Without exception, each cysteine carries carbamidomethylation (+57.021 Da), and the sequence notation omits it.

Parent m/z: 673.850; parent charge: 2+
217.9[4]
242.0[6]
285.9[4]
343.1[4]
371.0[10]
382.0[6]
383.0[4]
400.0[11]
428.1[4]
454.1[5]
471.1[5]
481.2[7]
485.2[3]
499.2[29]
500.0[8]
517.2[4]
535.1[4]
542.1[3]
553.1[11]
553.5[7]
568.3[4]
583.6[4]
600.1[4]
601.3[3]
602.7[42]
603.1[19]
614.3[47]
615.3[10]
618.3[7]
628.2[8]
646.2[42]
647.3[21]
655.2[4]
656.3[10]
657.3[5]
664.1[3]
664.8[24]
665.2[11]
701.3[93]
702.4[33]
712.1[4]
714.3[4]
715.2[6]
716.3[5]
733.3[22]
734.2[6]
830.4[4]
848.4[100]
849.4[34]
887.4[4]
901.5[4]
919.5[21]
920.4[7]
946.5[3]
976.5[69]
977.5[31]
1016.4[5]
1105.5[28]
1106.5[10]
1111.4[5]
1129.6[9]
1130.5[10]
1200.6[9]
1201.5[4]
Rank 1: AAVEGAFSPADLAK (near certain, 99%)
Mods: none
Elemental formula: C60H95N15O20
Share of listed intensity explained: 84%
Bonds covered: 11 of 13
Annotation: 848.4 -> y8 | 701.3 -> y7 | 976.5 -> y10 | 614.3 -> y6 | 646.2 -> b7 | 602.7 -> y12++ | 849.4 -> y8 M+1 | 702.4 -> y7 M+1 | 977.5 -> y10 M+1 | 499.2 -> b6 | 1105.5 -> y11 | 664.8 -> precursor-H2O++ | 733.3 -> b8 | 919.5 -> y9 | 647.3 -> b7 M+1 | 400.0 -> a5 | 553.1 -> y11++ | 615.3 -> y6 M+1 | 1106.5 -> y11 M+1 | 371.0 -> b4 | 1129.6 -> b12 | 1200.6 -> b13 | 500.0 -> b6 M+1 | 628.2 -> b7-H2O | 920.4 -> y9 M+1 | 481.2 -> b6-H2O | 618.3 -> a7 | 715.2 -> b8-H2O | 734.2 -> b8 M+1 | 242.0 -> b3 | 1016.4 -> b11 | 1111.4 -> b12-H2O | 517.2 -> y5 | 1201.5 -> b13 M+1 | 343.1 -> a4 | 428.1 -> b5

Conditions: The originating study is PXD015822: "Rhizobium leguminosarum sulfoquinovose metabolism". The analysed material came from Rhizobium cf. leguminosarum. Sample conditions: material: whole cell lysate; treatment: sulfoquinovose. Cleaved with trypsin. The instrument in this experiment was LTQ Orbitrap Elite; ions were fragmented by CID. Fragment m/z values are accurate only to about 0.5.